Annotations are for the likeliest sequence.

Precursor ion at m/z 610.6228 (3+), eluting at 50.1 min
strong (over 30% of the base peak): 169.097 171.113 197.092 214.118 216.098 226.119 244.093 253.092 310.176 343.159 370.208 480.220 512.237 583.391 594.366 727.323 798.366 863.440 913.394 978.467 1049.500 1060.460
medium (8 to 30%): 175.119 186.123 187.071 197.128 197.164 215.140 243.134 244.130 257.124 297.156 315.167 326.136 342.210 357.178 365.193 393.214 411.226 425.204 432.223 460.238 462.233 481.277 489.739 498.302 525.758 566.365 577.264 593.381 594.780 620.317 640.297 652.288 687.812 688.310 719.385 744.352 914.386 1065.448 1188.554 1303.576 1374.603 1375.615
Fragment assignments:
- y2 +YK, 310.176
- y3 +D, 425.204
- y4 +S, 512.237
- y5 +Q, 640.297
- y6 +S, 727.323
- y7 +A, 798.366
- y8 +N[Deamidated], 913.394
- y9 +F, 1060.460
- y10 +K, 1188.554
- y10++, 594.780
- y11 +D, 1303.576
- y11++, 652.288
- y12 +A, 1374.603
- y12++, 687.812
- y13++ +I, 744.352
- b2 +VN, 214.118
- b3 +E, 343.159
- b2-NH3, 197.092
- b3-NH3, 326.136
- a2, 186.123
- a3, 315.167
- NEI internal, 357.178
- ADKF internal, 462.233
- y12++ M+1, 688.310
- y12 M+1, 1375.615
Peptide call: VNEIADKFN[Deamidated]ASQSDYK, confident
PTMs: deamidation on N9
Precursor error: -0.7 ppm
Explained intensity: 41%
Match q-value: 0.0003
Protein: sn-glycerol-3-phosphate-binding periplasmic protein UgpB (ugpB, Q1LLP2)
Taxon: Cupriavidus metallidurans
Order taken from the database: V1-N2, Y15-K16

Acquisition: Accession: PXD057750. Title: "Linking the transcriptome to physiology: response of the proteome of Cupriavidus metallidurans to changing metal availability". This one is from Cupriavidus metallidurans CH34. Conditions of this sample: medium: Tris-buffered mineral salt medium with sodium gluconate. Protease used: trypsin. Fragment spectra were generated by HCD and measured on Orbitrap Exploris 480.